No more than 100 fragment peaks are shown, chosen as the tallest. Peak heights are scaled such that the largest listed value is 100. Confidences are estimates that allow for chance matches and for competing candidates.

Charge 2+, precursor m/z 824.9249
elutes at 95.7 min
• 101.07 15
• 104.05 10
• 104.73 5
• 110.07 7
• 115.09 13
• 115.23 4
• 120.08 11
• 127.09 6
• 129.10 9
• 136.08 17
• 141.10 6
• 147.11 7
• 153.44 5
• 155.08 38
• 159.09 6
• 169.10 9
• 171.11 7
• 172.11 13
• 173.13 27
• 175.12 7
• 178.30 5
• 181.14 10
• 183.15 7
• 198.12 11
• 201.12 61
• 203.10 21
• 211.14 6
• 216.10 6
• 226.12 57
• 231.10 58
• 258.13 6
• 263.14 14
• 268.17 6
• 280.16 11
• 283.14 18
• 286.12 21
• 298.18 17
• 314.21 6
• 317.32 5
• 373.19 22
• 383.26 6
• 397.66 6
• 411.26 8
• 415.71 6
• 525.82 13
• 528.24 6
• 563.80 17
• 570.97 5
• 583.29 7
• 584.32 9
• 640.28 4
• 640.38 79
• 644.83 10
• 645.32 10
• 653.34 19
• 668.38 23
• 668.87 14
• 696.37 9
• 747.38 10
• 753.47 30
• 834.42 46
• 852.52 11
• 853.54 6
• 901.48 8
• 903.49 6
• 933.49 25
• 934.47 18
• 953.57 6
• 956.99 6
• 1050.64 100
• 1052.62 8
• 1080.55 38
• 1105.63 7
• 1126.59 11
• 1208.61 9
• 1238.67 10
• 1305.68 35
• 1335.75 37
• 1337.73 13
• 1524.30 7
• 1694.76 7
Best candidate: TELPQFVSYFQQR(+6) - 0.99
Molecular formula: C70[13C]6H111N19O22; Theoretical neutral mass: 1647.8352 Da; Matched intensity: 28%; Backbone bonds with an ion: 9 of 12; Source protein: Tubulin--tyrosine ligase-like protein 12 (TTLL12, Q14166); Protein positions: 395-407; Measured neutral mass: 1647.835 Da; Order not fixed by the main ion series: T1-E2, F10-Q12
Annotation:
mz,ion
101.07,immonium Q
120.08,immonium F
136.08,immonium Y
181.14,y1
203.10,a2
231.10,b2
373.19,internal PQF
584.32,y4
644.83,y10-NH3++
645.32,y10-NH3++ isotope
653.34,y10++
747.38,y5
834.42,y6
933.49,y7
1080.55,y8
1208.61,y9
1305.68,y10

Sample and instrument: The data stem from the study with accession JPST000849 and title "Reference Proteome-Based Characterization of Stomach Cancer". The sample derives from Homo sapiens. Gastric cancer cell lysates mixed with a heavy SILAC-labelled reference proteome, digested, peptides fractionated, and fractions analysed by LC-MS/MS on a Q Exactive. Digestion protease: trypsin. MS instrument: Q Exactive | fragmentation: HCD.